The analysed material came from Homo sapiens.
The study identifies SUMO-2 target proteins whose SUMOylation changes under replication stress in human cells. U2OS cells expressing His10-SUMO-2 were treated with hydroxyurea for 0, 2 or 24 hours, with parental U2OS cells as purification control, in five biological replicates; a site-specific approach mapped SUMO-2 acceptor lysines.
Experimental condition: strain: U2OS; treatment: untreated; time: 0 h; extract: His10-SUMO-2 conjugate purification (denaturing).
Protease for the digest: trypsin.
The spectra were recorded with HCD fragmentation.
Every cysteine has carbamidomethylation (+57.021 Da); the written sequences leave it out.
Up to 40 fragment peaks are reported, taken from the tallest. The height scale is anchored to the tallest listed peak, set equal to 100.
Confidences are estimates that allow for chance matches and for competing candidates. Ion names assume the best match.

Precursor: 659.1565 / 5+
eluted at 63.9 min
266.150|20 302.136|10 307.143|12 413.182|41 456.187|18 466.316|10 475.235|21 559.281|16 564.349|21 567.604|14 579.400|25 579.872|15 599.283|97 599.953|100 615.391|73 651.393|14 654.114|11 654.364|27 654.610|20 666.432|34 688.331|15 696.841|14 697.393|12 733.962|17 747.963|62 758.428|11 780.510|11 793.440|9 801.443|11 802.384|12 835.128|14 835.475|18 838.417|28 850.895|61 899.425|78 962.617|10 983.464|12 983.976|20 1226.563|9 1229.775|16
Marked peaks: y2 +CK at 307.143 | y4 +PA at 475.235 | y13²⁺ at 802.384 | y14²⁺ +P at 850.895 | y14³⁺ at 567.604 | y15²⁺ +P at 899.425 | y15³⁺ at 599.953 | y17²⁺ +PA at 983.464 | y18³⁺ +P at 688.331 | b4 at 466.316 | b5 +L at 579.400 | b6 +S at 666.432 | b11²⁺ at 579.872 | b12 +A at 1229.775 | b12²⁺ at 615.391 | b15²⁺ +PPA at 747.963 | y9-NH3²⁺ at 599.283 | APP internal at 266.150 | PKPAVA internal at 564.349
Sequence: RIPVLSPKPAVAPPAPPSSSQLCRYFPACK
Estimated probability: 0.90
Formula: C149H239N41O39S2 | Error: +1.2 ppm | Explained intensity: 67% | Protein match: Zinc finger CCCH domain-containing protein 14 (ZC3H14, Q6PJT7) | Neutral mass: 3290.746 Da